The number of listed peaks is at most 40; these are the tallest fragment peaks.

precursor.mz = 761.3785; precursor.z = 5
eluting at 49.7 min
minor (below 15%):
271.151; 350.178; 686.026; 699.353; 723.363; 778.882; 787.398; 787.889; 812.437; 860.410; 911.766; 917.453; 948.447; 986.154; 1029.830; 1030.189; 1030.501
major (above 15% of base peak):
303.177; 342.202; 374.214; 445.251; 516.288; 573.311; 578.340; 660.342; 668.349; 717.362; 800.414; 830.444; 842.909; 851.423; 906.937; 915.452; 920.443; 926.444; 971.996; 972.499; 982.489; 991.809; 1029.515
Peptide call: NRPPLPAGTNSKGPPDFSSDEEREPTPVLGSGAAAAGR [0.90]
PTMs: none
Molecular formula: C161H256N50O57
Calculated mass: 3801.8670 Da
Mass error: -2.9 ppm
Matched intensity: 64%
Backbone bonds with an ion: 13 of 37
Stretches of unproven order: N1-R2, P3-L5, P6-D16, F17-E24, P25-T26, P27-V28, A36-R38
Peaks accounted for: 717.362 is y9, 926.444 is b26^3+, 991.809 is b28^3+, 573.311 is y7, 445.251 is y5, 374.214 is y4, 830.444 is y10, 660.342 is y8, 578.340 is b5, 516.288 is y6, 668.349 is y15-18^2+, 800.414 is b16^2+, 1029.515 is b29^3+, 303.177 is y3, 699.353 is y9-18, 860.410 is b24^3+, 812.437 is y10-18, 271.151 is b2, 350.178 is y9-18^2+

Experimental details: The sample is from Homo sapiens. Recorded for this sample: strain: HEK293; material: cell lysate; extract: GFP-Trap affinity pull-down. The sample was digested using trypsin. Instrument: Q Exactive HF-X (fragmentation by HCD).